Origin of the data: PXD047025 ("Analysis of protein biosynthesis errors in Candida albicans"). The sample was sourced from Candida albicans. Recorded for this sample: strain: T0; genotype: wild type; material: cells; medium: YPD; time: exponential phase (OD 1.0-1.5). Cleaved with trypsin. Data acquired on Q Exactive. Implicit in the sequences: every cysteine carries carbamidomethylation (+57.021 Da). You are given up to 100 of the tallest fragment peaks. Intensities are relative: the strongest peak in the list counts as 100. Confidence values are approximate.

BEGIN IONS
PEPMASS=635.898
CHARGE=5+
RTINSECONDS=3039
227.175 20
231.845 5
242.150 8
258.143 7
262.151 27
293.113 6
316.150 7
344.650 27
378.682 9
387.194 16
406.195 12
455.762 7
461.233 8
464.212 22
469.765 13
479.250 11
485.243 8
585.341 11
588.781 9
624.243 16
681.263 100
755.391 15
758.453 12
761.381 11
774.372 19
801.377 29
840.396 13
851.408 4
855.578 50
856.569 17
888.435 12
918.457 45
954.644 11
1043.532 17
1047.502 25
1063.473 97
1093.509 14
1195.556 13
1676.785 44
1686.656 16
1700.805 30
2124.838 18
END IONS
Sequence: HNHGNQIFDLNGQGQSPHTLWIGCSDSR
How sure: good
Monoisotopic mass: 3174.4438 Da
Matched intensity: 41%
Backbone bonds with an ion: 9 of 27
Neutral mass: 3174.454 Da
Matched peaks: 242.150 internal QI; 262.151 y2; 344.650 b6^2+; 464.212 y4; 588.781 b10^2+; 624.243 y5; 681.263 y6; 801.377 b7; 851.408 b23^3+; 1063.473 b9; 1093.509 y9